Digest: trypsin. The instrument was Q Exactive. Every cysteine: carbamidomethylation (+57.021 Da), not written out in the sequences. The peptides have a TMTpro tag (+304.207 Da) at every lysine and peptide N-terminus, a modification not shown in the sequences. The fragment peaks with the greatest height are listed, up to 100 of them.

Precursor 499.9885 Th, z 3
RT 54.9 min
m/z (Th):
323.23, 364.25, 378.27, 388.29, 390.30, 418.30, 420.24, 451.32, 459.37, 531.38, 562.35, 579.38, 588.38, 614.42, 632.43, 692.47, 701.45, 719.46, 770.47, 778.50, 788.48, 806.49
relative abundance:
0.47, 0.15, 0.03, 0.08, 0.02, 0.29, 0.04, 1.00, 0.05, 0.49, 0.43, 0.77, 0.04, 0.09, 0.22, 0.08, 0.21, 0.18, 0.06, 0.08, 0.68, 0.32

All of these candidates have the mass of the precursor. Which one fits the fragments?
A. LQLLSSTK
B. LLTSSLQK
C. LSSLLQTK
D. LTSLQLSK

Which one? B, LLTSSLQK. Totals of matched b and y ions: 2 for A, 8 for B, 2 for C and 3 for D.

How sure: 99%
Fragment matches: a1 = 390.30; b1 = 418.30; y1 = 451.32; b2 = 531.38; y2-NH3 = 562.35; y2 = 579.38; b3-H2O = 614.42; b3 = 632.43; y3 = 692.47; b4-H2O = 701.45; b4 = 719.46; a5 = 778.50; b5-H2O = 788.48; b5 = 806.49